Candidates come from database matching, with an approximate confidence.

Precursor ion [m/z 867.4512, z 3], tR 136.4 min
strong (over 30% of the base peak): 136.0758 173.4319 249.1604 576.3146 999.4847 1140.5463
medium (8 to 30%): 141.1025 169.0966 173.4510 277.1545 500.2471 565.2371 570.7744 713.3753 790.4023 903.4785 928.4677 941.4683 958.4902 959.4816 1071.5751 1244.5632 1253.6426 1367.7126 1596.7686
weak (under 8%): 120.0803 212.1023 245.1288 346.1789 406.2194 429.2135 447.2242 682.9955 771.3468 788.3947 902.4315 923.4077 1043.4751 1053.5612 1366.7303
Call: YLPAPFTTLTEIIPDSQHPNFAK (prob. 90%)
Modified residues: none; Calculated mass: 2599.3322 Da; Precursor mass error: -0.2 ppm; Organism: Mus musculus; Neutral mass: 2599.332 Da
Peak assignments: imm(F) 120.0803, imm(Y) 136.0758, int PA-CO 141.1025, int PA 169.0966, int PN 212.1023, int PF 245.1288, a2+ 249.1604, b2+ 277.1545, int PFT 346.1789, int PFTT 447.2242, int PDSQH 565.2371, y10++ 570.7744, y5+ 576.3146, y6+ 713.3753, b7+ 790.4023, y8+ 928.4677, y9+ 1043.4751, y10+ 1140.5463, y11+ 1253.6426, y12+ 1366.7303

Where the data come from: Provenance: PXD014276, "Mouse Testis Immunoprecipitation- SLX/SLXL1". The specimen is from Mus musculus. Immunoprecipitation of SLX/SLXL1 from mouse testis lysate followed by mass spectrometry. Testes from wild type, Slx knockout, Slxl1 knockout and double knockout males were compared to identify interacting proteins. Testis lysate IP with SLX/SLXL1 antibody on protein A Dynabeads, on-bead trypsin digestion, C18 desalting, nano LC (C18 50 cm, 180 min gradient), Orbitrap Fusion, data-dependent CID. Conditions of this sample: material: testis lysate; treatment: SLX/SLXL1 antibody immunoprecipitation. The sample was digested using trypsin. The fragmentation method was HCD.